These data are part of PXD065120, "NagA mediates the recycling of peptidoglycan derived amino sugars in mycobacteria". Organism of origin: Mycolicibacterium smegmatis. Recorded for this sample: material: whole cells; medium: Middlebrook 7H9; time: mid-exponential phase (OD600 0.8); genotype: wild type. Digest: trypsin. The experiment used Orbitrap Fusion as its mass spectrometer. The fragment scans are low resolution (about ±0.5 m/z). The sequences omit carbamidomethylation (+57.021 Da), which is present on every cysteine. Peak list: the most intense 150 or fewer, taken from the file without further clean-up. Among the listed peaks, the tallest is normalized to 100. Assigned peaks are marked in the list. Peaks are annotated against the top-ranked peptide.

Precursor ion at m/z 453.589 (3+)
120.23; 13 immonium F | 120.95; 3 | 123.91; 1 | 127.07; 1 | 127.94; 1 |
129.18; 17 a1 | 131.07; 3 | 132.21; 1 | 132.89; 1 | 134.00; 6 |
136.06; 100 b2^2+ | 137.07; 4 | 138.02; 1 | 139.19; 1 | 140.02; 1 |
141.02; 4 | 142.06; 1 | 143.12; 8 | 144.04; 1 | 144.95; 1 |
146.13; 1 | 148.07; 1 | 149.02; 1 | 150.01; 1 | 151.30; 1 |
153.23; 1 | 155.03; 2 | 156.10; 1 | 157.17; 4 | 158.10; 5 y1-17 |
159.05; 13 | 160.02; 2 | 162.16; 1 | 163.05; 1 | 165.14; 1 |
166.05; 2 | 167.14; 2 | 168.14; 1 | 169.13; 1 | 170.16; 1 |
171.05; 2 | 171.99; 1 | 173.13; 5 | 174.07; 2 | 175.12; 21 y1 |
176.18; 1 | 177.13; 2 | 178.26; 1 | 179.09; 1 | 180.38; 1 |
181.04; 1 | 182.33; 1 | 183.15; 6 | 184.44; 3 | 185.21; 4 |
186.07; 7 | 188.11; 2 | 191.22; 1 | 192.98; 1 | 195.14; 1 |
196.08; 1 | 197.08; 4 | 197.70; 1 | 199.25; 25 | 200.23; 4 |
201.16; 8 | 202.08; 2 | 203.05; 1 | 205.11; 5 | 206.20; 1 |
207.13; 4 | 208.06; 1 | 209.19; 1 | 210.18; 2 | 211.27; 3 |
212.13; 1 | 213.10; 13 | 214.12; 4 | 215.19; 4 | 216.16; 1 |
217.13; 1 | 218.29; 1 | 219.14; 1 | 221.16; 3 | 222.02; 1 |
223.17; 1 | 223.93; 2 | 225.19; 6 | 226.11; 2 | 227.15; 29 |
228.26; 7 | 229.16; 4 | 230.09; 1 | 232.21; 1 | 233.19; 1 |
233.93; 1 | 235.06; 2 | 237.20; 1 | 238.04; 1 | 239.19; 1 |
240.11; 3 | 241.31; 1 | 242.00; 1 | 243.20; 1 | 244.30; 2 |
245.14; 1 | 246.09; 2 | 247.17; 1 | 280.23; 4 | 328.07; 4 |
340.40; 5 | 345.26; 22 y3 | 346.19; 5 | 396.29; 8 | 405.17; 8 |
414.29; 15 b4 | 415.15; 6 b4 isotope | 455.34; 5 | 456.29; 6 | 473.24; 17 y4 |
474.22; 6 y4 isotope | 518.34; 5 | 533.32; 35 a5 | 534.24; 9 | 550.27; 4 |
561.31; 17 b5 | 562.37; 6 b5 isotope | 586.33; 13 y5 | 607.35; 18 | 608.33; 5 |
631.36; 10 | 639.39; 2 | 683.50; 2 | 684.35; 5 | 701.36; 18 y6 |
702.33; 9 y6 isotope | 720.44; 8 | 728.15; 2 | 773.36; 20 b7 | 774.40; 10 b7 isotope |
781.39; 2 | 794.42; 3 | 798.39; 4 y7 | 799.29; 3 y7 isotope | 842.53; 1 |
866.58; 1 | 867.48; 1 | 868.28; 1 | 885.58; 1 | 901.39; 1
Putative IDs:
- RIGSFPDLQGIR | 99%
Modifications: none
Elemental formula: C60H99N19O17
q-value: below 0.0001
Source protein: FAD-dependent pyridine nucleotide-disulfide oxidoreductase (MSMEI_1381, I7G5J6)
Protein's organism: Mycolicibacterium smegmatis